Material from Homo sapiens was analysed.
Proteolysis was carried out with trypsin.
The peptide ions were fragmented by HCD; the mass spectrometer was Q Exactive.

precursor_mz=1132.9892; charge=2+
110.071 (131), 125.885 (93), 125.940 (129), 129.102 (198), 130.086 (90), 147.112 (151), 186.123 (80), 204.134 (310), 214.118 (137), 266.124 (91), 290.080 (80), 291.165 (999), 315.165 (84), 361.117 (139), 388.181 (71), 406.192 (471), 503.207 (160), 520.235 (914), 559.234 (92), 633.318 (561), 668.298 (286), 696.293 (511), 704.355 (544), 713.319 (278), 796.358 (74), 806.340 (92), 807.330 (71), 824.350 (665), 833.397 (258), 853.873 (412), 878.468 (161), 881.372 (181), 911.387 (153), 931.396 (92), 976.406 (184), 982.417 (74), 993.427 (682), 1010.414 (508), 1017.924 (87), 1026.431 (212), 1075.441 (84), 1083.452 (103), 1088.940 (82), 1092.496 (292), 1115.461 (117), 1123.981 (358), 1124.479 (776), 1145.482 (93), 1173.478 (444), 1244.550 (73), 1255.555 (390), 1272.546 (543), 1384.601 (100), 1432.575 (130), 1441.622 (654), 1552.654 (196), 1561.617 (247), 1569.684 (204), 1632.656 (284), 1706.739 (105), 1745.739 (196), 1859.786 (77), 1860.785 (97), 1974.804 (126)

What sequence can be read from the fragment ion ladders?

Precursor: m/z 1132.9892; charge: 2+; neutral mass: 2263.964 Da.

y-ion ladder, read starting at the C-terminus, from H2O plus a proton (19.018):
y1 147.112: +128.094 = K
y2 204.134: +57.022 = G
y3 291.165: +87.031 = S
y4 406.192: +115.027 = D
y5 520.235: +114.043 = N
y6 633.318: +113.083 = L/I
y7 704.355: +71.037 = A
y8 833.397: +129.042 = E
y9 993.427: +160.030 = C(+57.02)
y10 1092.496: +99.069 = V
y11 1255.555: +163.059 = Y
y12 1384.601: +129.046 = E
y13 1441.622: +57.021 = G
y14 1569.684: +128.062 = Q
y15 1706.739: +137.055 = H
MH+ exceeds the last y ion by 558.23, corresponding to a gap (residues unknown)

With a proton (1.007) as the starting point, the b ladder from the N-terminus reads:
b2 214.118: +213.111 = perhaps G + R, or N + V (order unknown)
b3 315.165: +101.047 = T
b5 559.234: +244.069 = perhaps D + E, or M(+15.99) + P (order unknown)
b6 696.293: +137.059 = H
b7 824.350: +128.057 = Q
b8 881.372: +57.022 = G
b9 1010.414: +129.042 = E
b10 1173.478: +163.064 = Y
b11 1272.546: +99.068 = V
b12 1432.575: +160.029 = C(+57.02)
b13 1561.617: +129.042 = E
b14 1632.656: +71.039 = A
b15 1745.739: +113.083 = L/I
b16 1859.786: +114.047 = N
b17 1974.804: +115.018 = D
Last b ion to MH+ minus water: 272.16 = a gap (residues unknown)

Partial sequence: <213.111>T<244.069>HQGEYVC[Carbamidomethyl]EALNDSGK. Any L could be I.

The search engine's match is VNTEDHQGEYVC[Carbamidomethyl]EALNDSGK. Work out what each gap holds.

Gap 213.111 -> VN (213.111)
Gap 244.069 -> ED (244.070)
Its calculated mass is 2263.965 Da, and the precursor gives 2263.964.

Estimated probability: 0.99
Annotation: 291.165 (y3), 520.235 (y5), 1124.479 (precursor-17^2+), 993.427 (y9), 824.350 (b7), 1441.622 (y13), 633.318 (y6), 704.355 (y7), 1272.546 (b11), 696.293 (b6), 1010.414 (b9), 406.192 (y4), 1173.478 (b10), 853.873 (y15^2+), 1255.555 (y11), 1123.981 (precursor-18^2+), 204.134 (y2), 1092.496 (y10), 668.298 (a6), 1632.656 (b14), 833.397 (y8), 1561.617 (b13), 1026.431 (y18^2+), 1569.684 (y14), 129.102 (y1-18), 1745.739 (b15), 1552.654 (y14-17), 976.406 (y9-17), 881.372 (b8), 503.207 (y5-17), 911.387 (y16^2+), 147.112 (y1), 361.117 (internal C[Carbamidomethyl]EA), 214.118 (b2), 110.071 (imm(H)), 1432.575 (b12), 1974.804 (b17), 1706.739 (y15), 1083.452 (y19^2+), 1384.601 (y12), 1860.785 (b16 isotope), 1145.482 (a10), 559.234 (b5), 806.340 (b7-18), 266.124 (internal HQ), 130.086 (y1-17), 1017.924 (y18-17^2+), 315.165 (b3), 290.080 (internal C[Carbamidomethyl]E), 186.123 (a2), 1859.786 (b16), 796.358 (a7), 982.417 (a9), 1244.550 (a11), 388.181 (y4-18), 807.330 (b7-17)